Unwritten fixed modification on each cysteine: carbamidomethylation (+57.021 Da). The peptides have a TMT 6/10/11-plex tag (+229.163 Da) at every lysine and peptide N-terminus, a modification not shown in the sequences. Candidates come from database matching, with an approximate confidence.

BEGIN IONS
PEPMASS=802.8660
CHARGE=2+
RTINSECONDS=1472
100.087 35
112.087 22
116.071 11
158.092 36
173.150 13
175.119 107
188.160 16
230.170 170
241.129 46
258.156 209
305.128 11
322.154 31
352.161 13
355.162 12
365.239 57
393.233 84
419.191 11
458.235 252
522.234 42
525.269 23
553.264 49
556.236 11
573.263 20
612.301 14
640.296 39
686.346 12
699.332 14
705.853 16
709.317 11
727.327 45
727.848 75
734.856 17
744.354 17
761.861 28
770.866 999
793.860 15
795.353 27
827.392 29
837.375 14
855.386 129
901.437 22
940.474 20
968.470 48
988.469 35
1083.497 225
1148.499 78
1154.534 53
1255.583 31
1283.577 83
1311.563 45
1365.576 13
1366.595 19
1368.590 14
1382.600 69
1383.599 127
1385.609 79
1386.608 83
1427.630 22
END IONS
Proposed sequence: YCSSQIDAEM[Oxidation]R
Assignment confidence: firm, 99%
PTMs: oxidation on M10
Molecular formula: C62[13C]4H106N17[15N]O24S2
Theoretical neutral mass: 1603.7173 Da
Precursor error: +0.1 ppm
Matched intensity: 79%
Bond coverage: 10 of 10
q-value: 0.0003
From protein: Vitamin D-binding protein (Gc, P04276)
Organism: Rattus norvegicus
Measured neutral mass: 1603.717 Da
Identified fragments:
175.119: y1
322.154: y2
522.234: y4
393.233: b1
553.264: b2
640.296: b3
727.327: b4
855.386: b5
968.470: b6
1083.497: b7
1154.534: b8
1283.577: b9
158.092: y1-NH3
258.156: y2-CH4SO
305.128: y2-NH3
458.235: y4-CH4SO
573.263: y5-CH4SO
686.346: y6-CH4SO
901.437: y8-CH4SO
988.469: y9-CH4SO
1148.499: y10-CH4SO
709.317: b4-H2O
837.375: b5-H2O
365.239: a1
525.269: a2
612.301: a3
699.332: a4
827.392: a5
940.474: a6
1255.583: a9
770.866: precursor-CH4SO++
793.860: precursor-H2O++
112.087: R-NH3 immonium
230.170: tag ion

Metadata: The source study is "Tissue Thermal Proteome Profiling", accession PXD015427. The biological material was derived from Rattus norvegicus. For digestion, trypsin was used. The instrument in this experiment was Q Exactive; ions were fragmented by HCD.